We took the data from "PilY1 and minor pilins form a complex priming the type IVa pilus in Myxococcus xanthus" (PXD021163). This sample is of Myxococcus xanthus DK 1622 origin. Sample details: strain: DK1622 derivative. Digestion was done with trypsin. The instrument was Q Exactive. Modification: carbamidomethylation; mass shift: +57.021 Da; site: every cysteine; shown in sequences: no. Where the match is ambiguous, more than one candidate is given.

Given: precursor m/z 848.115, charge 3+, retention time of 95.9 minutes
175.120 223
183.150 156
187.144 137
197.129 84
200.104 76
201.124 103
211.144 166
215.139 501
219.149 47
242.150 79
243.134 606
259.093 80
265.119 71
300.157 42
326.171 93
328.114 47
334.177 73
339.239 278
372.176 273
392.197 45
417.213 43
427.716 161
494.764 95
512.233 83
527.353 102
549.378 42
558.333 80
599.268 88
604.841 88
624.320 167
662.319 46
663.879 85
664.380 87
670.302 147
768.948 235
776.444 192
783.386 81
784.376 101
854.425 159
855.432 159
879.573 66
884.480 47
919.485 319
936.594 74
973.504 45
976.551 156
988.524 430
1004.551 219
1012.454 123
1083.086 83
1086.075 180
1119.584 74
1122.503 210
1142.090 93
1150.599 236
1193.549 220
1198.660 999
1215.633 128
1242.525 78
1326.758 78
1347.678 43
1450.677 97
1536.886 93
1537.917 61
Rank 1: IEEYGLADDPLKPLPDAFAQALR 0.99
Modified residues: none
Cleavages seen: 11 of 22
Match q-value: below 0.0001
From protein: Helicase (MXAN_4279, Q1D4G9)
Residues: 957-979
Assigned peaks: 1198.660 y_11, 243.134 b_2, 215.139 a_2, 988.524 y_9, 919.485 y_17++, 339.239 internal PLK, 372.176 b_3, 1150.599 y_21++, 768.948 y_14++, 175.120 y_1, 1004.551 y_19++, 776.444 y_7, 1086.075 y_20++, 211.144 internal PL, 183.150 internal PL-CO, 494.764 y_9++, 1536.886 y_14, 326.171 internal DPL, 1142.090 y_21-NH3++, 664.380 y_12++ 13C, 663.879 y_12++, 558.333 y_5, 259.093 internal EE, 242.150 internal GLA, 1326.758 y_12, 200.104 internal AQ, 334.177 internal YGL, 328.114 internal DDP, 300.157 internal LAD, 549.378 internal PLKPL